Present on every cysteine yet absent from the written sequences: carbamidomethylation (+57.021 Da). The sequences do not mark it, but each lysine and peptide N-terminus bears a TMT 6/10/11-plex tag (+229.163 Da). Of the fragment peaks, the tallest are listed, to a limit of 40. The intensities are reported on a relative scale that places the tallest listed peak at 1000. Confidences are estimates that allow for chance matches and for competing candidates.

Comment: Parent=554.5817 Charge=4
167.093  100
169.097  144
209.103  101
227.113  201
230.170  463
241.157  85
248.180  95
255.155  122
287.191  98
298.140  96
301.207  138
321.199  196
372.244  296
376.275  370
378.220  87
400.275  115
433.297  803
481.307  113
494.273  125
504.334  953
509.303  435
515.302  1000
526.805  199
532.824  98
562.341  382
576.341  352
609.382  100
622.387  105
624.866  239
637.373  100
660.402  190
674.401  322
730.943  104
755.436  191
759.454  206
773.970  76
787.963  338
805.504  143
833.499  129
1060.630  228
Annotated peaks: 515.30: b3, 504.33: y3, 433.30: y2, 230.17: intact tag, 376.28: y1, 576.34: b9++, 787.96: b14++, 674.40: b11++, 624.87: b10++, 759.45: b13++, 526.81: b8++, 321.20: y4++, 755.44: y6, 169.10: int. PA, 400.28: b2, 730.94: b12++, 209.10: int. HA, 637.37: int. PARVNV, 532.82: y9++, 287.19: b1, 378.22: y6++
ID: GLDPARVNVPVIGGHAGK
Match probability: 0.99
Molecular formula: C93[13C]8H169N27[15N]2O26
Calculated monoisotopic mass: 2214.3003 Da
Mass error: -1.2 ppm
Share of listed intensity explained: 67%
Cleavages seen: 13 of 17
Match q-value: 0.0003
From protein: Malate dehydrogenase, mitochondrial (MDH2, P40926)
Residues: 186-203
Residues whose order the peaks leave open: P4-N8

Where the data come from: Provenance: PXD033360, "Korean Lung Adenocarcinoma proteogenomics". Biological source: Homo sapiens. Experimental condition: material: lung tissue; clinical group: never-smoker lung adenocarcinoma without EGFR or ALK alteration; extract: tryptic peptides, high-pH reversed-phase fraction, global proteome; fraction: 12. Enzyme used for proteolysis: trypsin. Recorded with HCD fragmentation (instrument: Q Exactive).